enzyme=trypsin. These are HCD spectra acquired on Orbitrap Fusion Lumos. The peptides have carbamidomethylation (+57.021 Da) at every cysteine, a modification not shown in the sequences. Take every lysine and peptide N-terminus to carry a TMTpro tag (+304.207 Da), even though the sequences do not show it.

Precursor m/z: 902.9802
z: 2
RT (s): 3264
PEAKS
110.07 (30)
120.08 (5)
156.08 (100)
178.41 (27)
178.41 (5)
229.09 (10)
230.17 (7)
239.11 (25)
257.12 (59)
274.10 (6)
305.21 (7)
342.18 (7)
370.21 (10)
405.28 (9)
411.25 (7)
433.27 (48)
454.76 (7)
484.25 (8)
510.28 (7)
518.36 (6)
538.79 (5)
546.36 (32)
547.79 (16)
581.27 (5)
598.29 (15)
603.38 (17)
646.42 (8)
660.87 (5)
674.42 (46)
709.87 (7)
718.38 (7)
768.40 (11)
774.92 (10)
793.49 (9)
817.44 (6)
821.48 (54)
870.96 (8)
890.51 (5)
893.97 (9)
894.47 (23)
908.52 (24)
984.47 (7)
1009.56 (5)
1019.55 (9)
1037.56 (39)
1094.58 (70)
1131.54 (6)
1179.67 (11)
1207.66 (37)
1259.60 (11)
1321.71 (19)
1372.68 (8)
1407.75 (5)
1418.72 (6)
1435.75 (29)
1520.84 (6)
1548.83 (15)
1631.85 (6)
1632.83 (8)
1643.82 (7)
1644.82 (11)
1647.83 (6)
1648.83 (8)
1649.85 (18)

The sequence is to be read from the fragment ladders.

The neutral mass calculated from the precursor m/z 902.9802 and charge 2+ is 1803.946 Da.

Reading the y ions from the C-terminus, with water plus a proton (19.018) as the start:
y1 156.08: +137.06 = H
y2 257.12: +101.04 = T
y3 370.21: +113.09 = L/I
y4 484.25: +114.04 = N
y5 598.29: +114.04 = N
y7 768.40: +170.11 = possibly A + V, or G + L/I (order not shown)
y9 984.47: +216.07 = possibly D + T, or E + S (order not shown)
y10 1131.54: +147.07 = F
y? 1259.60: +128.06 = possibly Q, or A + G (order not shown)
y? 1372.68: +113.08 = L/I
What remains between the final y ion and the whole peptide (MH+)? 432.27 = Q with the terminal +304.21

Here is the b series, read from the N-terminus and starting from a proton (1.007):
b1 433.27: +432.26 = Q with the terminal +304.21
b2 546.36: +113.09 = L/I
b3 603.38: +57.02 = G
b4 674.42: +71.04 = A
b5 821.48: +147.06 = F
b6 908.52: +87.04 = S
b7 1037.56: +129.04 = E
b8 1094.58: +57.02 = G
b9 1207.66: +113.08 = L/I
b10 1321.71: +114.05 = N
b11 1435.75: +114.04 = N
b12 1548.83: +113.08 = L/I
Gap between the last b ion and the whole peptide (MH+, less water): 238.11 = possibly H + T (order not shown)

With a calculated mass of 1803.944 Da, QIGAFSEGINNLTH is the matched peptide. The mass differences alone cannot distinguish L from I.

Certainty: firm, 99%
Peak labels:
156.08	y1
257.12	y2
370.21	y3
484.25	y4
598.29	y5
768.40	y7
984.47	y9
1131.54	y10
1259.60	y12
1372.68	y13
433.27	b1
546.36	b2
603.38	b3
674.42	b4
821.48	b5
908.52	b6
1037.56	b7
1094.58	b8
1207.66	b9
1321.71	b10
1435.75	b11
1548.83	b12
239.11	y2-H2O
581.27	y5-NH3
890.51	b6-H2O
1019.55	b7-H2O
1418.72	b11-NH3
405.28	a1
518.36	a2
646.42	a4
793.49	a5
1009.56	a7
1179.67	a9
1407.75	a11
1520.84	a12
893.97	precursor-H2O 2+
894.47	precursor-NH3 2+
229.09	int NN
274.10	int SEG
342.18	int INN
110.07	immonium H
120.08	immonium F
305.21	cleaved tag